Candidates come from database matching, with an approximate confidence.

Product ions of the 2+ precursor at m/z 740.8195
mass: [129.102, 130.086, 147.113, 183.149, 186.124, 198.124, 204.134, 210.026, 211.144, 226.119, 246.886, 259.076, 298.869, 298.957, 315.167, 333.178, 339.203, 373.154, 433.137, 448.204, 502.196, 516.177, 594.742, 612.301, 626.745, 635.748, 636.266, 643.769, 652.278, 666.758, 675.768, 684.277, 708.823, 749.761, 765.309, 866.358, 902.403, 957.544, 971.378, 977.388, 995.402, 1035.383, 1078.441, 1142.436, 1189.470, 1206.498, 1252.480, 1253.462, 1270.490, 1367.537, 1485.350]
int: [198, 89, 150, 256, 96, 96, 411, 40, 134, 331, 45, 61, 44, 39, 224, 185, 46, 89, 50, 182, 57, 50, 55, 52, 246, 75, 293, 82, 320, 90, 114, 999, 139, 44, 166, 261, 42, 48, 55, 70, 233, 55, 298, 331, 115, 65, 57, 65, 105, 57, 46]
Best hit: LPQM[Oxidation]ETEGMDEGK (confident)
PTMs: oxidation on M4
Theoretical neutral mass: 1479.6221 Da
Precursor mass error: +1.6 ppm
Share of listed intensity explained: 87%
Backbone bonds with an ion: 11 of 12
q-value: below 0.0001
Observed mass: 1479.624 Da
Order not fixed by the main ion series: G8-M9
Explained peaks: y1-H2O at 129.102 | y1-NH3 at 130.086 | y1 at 147.113 | a2 at 183.149 | y2-H2O at 186.124 | internal PQ-CO at 198.124 | y2 at 204.134 | b2 at 211.144 | internal PQ at 226.119 | y3-H2O at 315.167 | y3 at 333.178 | b3 at 339.203 | internal PQM[Oxidation] at 373.154 | internal EGMD at 433.137 | y4 at 448.204 | internal PQM[Oxidation]E at 502.196 | y11-H2O²⁺ at 626.745 | y11²⁺ at 635.748 | y6 at 636.266 | y12-CH4SO²⁺ at 652.278 | y12-NH3²⁺ at 675.768 | y12²⁺ at 684.277 | prec-CH4SO²⁺ at 708.823 | y7 at 765.309 | y8 at 866.358 | y9-H2O at 977.388 | y9 at 995.402 | y10-CH4SO at 1078.441 | y10 at 1142.436 | y11-CH4SO at 1206.498 | y11-H2O at 1252.480 | y11-NH3 at 1253.462 | y11 at 1270.490 | y12 at 1367.537

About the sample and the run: The proteins had been digested by trypsin. Mass spectrometer: Orbitrap Exploris 480. Fragmentation method: HCD.